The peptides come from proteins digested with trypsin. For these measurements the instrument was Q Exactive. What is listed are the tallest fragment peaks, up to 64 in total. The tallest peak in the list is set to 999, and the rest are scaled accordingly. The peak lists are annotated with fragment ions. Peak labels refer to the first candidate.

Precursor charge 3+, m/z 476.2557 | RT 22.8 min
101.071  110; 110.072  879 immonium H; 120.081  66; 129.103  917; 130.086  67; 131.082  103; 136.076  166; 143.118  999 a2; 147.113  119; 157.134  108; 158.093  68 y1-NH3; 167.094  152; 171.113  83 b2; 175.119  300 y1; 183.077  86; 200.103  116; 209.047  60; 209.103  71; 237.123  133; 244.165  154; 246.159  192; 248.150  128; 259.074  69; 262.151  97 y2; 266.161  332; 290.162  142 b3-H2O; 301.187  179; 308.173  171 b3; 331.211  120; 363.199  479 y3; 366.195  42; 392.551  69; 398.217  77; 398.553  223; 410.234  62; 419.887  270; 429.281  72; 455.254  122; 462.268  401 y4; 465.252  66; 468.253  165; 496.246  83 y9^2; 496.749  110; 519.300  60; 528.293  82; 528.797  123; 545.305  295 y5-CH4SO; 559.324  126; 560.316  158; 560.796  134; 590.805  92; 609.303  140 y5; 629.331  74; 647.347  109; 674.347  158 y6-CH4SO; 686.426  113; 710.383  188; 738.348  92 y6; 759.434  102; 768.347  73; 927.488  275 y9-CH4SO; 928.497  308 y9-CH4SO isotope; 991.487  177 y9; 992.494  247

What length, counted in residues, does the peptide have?
13 amino acid residues.

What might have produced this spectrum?
GIHKPGVEM(ox)VTSR - 0.99

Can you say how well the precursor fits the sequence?
m/z calculated: 476.2539. Resulting error: +3.8 ppm.

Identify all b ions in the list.
b2 and b3.